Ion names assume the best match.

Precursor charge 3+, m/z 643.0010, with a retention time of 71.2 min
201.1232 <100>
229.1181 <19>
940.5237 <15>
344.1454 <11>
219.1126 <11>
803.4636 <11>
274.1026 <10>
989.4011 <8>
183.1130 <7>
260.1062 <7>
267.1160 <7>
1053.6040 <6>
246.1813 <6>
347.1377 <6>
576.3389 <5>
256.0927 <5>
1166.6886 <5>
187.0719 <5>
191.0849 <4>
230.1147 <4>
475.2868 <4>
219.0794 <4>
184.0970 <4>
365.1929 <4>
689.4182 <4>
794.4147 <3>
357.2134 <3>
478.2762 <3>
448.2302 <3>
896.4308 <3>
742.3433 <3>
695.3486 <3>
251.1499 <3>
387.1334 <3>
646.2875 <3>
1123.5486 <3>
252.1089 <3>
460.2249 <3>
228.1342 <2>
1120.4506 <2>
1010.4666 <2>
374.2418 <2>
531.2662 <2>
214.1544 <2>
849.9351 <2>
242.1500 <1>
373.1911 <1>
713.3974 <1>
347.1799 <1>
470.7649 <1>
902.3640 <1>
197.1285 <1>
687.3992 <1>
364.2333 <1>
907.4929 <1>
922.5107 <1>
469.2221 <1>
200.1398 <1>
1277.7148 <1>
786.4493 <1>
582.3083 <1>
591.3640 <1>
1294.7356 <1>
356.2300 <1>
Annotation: 246.1813 is y_2, 374.2418 is y_3, 475.2868 is y_4, 576.3389 is y_5, 689.4182 is y_6, 803.4636 is y_7, 940.5237 is y_8, 470.7649 is y_8^2, 1053.6040 is y_9, 1166.6886 is y_10, 1294.7356 is y_11, 713.3974 is y_12^2, 229.1181 is b_2, 344.1454 is b_3, 356.2300 is y_3-18, 357.2134 is y_3-17, 922.5107 is y_8-18, 1277.7148 is y_11-17, 201.1232 is a_2, 187.0719 is int. DA, 191.0849 is int. SM-28, 200.1398 is int. NL-28, 214.1544 is int. QL-28, 219.0794 is int. SM, 228.1342 is int. NL, 230.1147 is int. TQ, 242.1500 is int. QL, 251.1499 is int. LH, 252.1089 is int. HN, 256.0927 is int. DAS-18, 260.1062 is int. MQ, 274.1026 is int. DAS, 347.1377 is int. SMQ, 364.2333 is int. LLH, 365.1929 is int. LHN, 373.1911 is int. MQL, 460.2249 is int. SMQL, 478.2762 is int. LLHN
Putative peptide: DLDASMQLLHNLTTQVK [0.99]
Theoretical neutral mass: 1925.9881 Da; Mass error: -3.6 ppm; Share of listed intensity explained: 77%; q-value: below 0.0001; Taxon: Leishmania mexicana; Observed mass: 1925.981 Da; Residues the ladder does not order: D1-L2, A4-S5, V16-K17

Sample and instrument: Sample source (organism): Leishmania mexicana MHOM/GT/2001/U1103. Recorded for this sample: strain: MHOM/GT/2001/U1103 Cas9 T7; material: flagellar skeletons (axonemes) of promastigotes; genotype: parental (Cas9 T7); extract: detergent- and salt-insoluble flagellar skeleton fraction. The protease here was trypsin. MS instrument: Q Exactive | fragmentation: HCD.